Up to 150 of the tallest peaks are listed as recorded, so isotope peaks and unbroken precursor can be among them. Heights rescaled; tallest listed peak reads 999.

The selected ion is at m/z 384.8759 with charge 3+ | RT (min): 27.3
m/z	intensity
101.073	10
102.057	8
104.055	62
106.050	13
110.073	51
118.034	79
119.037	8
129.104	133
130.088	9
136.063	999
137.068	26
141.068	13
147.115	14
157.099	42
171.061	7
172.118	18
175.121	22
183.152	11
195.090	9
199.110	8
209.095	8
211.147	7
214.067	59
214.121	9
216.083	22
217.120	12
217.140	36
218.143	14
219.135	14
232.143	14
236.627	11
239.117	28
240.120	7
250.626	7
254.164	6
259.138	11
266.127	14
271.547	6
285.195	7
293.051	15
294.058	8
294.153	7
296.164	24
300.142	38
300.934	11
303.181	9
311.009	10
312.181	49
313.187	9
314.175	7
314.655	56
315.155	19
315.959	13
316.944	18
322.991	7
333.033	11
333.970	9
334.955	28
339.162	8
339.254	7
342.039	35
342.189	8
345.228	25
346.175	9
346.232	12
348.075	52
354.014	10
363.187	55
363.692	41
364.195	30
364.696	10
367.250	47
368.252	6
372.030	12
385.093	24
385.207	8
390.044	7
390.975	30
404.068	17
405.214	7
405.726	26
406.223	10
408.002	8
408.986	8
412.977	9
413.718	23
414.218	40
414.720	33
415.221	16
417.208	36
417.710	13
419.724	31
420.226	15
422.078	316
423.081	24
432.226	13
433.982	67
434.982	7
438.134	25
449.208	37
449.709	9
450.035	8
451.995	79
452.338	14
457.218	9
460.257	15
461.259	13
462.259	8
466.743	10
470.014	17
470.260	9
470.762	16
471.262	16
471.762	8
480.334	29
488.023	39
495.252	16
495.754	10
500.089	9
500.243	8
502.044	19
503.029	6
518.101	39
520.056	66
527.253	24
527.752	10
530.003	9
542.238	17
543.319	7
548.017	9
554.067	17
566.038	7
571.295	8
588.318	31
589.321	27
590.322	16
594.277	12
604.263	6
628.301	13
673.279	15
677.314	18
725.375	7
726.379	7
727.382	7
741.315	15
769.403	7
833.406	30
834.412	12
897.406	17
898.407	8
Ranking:
#1 RPIIMDDHR | 90%
Cleavages seen: 6 of 8
Observed mass: 1151.606 Da
Order not fixed by the main ion series: R1-P2
Annotation:
- y1, 175.121
- y2, 312.181
- y4, 542.238
- y5, 673.279
- b2, 254.164
- b3, 367.250
- b4, 480.334
- a3, 339.254
- a4, 452.338
- Imm-M, 104.055
- Imm-H, 110.073
- y2 isotope, 313.187
- b3 isotope, 368.252

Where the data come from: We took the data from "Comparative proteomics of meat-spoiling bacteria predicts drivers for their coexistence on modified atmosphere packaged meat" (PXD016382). Sample conditions: material: bacterial cells; medium: meat simulation medium; time: exponential growth phase. Enzyme used for proteolysis: trypsin. Acquired on Q Exactive HF-X with HCD.